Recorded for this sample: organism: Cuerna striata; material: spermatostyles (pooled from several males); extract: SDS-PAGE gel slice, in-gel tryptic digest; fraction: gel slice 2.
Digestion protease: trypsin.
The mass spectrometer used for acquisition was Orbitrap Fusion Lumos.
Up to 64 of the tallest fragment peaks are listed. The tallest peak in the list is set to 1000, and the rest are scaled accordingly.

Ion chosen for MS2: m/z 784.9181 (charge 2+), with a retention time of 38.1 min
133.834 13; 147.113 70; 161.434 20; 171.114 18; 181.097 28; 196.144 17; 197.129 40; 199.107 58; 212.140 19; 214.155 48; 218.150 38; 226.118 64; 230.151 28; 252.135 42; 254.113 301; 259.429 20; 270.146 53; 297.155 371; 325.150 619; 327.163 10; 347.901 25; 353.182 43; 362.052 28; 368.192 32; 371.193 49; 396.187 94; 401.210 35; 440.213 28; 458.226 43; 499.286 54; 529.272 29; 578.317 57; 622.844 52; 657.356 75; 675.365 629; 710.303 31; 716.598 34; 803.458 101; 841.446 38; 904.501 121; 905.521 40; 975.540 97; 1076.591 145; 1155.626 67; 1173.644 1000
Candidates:
#1 [Gln->pyro-Glu]-QAAAAPTATKPTSATAK | confident, 99%
Cleavages seen: 11 of 16
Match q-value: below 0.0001
From protein: Uncharacterized protein (g.14611, A0A1B6H237)
Neutral mass: 1567.822 Da
Peak assignments:
133.834 13 = ?; 147.113 70 = y1+; 161.434 20 = ?; 171.114 18 = int PT-CO; 181.097 28 = int PT-H2O; 196.144 17 = ?; 197.129 40 = ?; 199.107 58 = int PT; 212.140 19 = int TK-H2O; 214.155 48 = ?; 218.150 38 = y2+; 226.118 64 = a3+; 230.151 28 = int TK; 252.135 42 = int APT-H2O; 254.113 301 = b3+; 259.429 20 = ?; 270.146 53 = int APT; 297.155 371 = a4+; 325.150 619 = b4+; 327.163 10 = ?; 347.901 25 = ?; 353.182 43 = ?; 362.052 28 = ?; 368.192 32 = a5+; 371.193 49 = int PTAT; 396.187 94 = b5+; 401.210 35 = ?; 440.213 28 = ?; 458.226 43 = int PTSAT; 499.286 54 = int PTATK; 529.272 29 = ?; 578.317 57 = y6+; 622.844 52 = y13++; 657.356 75 = y7-H2O+; 675.365 629 = y7+; 710.303 31 = ?; 716.598 34 = ?; 803.458 101 = y8+; 841.446 38 = ?; 904.501 121 = y9+; 905.521 40 = ?; 975.540 97 = y10+; 1076.591 145 = y11+; 1155.626 67 = y12-H2O+; 1173.644 1000 = y12+